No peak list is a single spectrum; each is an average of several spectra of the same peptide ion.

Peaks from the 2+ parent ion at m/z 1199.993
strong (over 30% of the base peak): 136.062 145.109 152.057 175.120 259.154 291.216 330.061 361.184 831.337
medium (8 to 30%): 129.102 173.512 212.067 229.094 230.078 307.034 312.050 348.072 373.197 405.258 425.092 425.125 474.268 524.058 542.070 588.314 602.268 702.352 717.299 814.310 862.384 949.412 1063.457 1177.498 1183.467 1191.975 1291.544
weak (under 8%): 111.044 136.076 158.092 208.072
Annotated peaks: 175.120: y(1) +R, 361.184: y(3) +GE, 474.268: y(4) +L, 588.314: y(5) +N, 702.352: y(6) +N, 862.384: y(7) +C[Carbamidomethyl], 949.412: y(8) +S, 1063.457: y(9) +N, 1177.498: y(10) +N, 1291.544: y(11) +N, 259.154: b(1) +[iTRAQ4plex]-N, 373.197: b(2) +N, 602.268: b(4) +DN, 831.337: b(6) +ND, 158.092: y(1)-NH3, 814.310: b(6)-NH3, 229.094: internal-NN, 230.078: internal-ND, 136.076: imm. Y, 145.109: whole tag
Plausible peptides:
1. [iTRAQ4plex]-NNDNNDYNNNNSC[Carbamidomethyl]NNLGER 0.99
Monoisotopic mass: 2397.9710 Da
Backbone bonds with an ion: 14 of 18
Order taken from the database: D3-N4, N5-D6, Y7-N8, G17-E18

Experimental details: Sampled organism(s): Plasmodium falciparum. Fragmentation technique: HCD.